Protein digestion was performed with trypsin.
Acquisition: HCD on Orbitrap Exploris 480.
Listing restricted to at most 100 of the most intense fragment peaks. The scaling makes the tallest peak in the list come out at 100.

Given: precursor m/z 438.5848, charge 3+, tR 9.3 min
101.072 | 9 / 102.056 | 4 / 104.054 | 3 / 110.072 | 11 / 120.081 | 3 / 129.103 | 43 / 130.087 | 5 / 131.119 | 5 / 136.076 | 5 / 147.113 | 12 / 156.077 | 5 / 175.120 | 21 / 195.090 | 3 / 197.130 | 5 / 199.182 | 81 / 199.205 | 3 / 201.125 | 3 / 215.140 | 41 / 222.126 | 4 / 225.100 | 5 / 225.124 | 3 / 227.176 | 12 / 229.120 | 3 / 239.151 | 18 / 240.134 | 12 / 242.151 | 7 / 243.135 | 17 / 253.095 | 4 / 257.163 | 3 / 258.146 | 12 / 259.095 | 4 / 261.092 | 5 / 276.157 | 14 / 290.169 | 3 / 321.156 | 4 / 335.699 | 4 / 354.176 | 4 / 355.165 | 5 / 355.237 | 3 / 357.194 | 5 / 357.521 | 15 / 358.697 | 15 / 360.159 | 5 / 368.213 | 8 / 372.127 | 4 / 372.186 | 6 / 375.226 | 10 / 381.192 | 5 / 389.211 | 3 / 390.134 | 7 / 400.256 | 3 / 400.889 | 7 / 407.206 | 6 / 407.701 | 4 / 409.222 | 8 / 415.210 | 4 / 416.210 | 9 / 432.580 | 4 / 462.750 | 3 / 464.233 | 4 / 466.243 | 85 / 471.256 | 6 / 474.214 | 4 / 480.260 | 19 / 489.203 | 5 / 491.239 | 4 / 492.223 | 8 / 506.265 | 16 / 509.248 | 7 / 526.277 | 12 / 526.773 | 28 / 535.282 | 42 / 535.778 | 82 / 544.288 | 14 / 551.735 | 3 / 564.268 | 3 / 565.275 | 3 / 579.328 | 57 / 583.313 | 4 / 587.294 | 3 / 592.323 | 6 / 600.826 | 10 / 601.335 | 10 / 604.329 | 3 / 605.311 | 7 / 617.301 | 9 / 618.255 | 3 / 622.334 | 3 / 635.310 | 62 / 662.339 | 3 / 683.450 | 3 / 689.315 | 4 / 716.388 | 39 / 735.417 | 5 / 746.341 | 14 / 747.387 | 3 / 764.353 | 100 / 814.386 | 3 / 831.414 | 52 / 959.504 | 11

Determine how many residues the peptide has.
Length: 11 residues.

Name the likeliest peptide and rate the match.
LIQKN(+0.98)HLGAYR, probability 99%

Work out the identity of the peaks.
175.120 is y1; 409.222 is y3; 466.243 is y4; 579.328 is y5; 290.169 is y5 2+; 716.388 is y6; 358.697 is y6 2+; 831.414 is y7; 416.210 is y7 2+; 959.504 is y8; 480.260 is y8 2+; 544.288 is y9 2+; 600.826 is y10 2+; 400.889 is y10 3+; 227.176 is b2; 355.237 is b3; 735.417 is b6; 368.213 is b6 2+; 321.156 is y2-NH3; 814.386 is y7-NH3; 407.701 is y7-NH3 2+; 535.778 is y9-NH3 2+; 592.323 is y10-NH3 2+; 199.182 is a2; 432.580 is p-H2O 3+; 225.100 is int. N(+0.98)H-CO; 242.151 is int. IQ; 253.095 is int. N(+0.98)H; 257.163 is int. QK; 372.186 is int. QKN(+0.98); 381.192 is int. KN(+0.98)H; 509.248 is int. QKN(+0.98)H; 101.072 is immonium Q; 110.072 is immonium H; 136.076 is immonium Y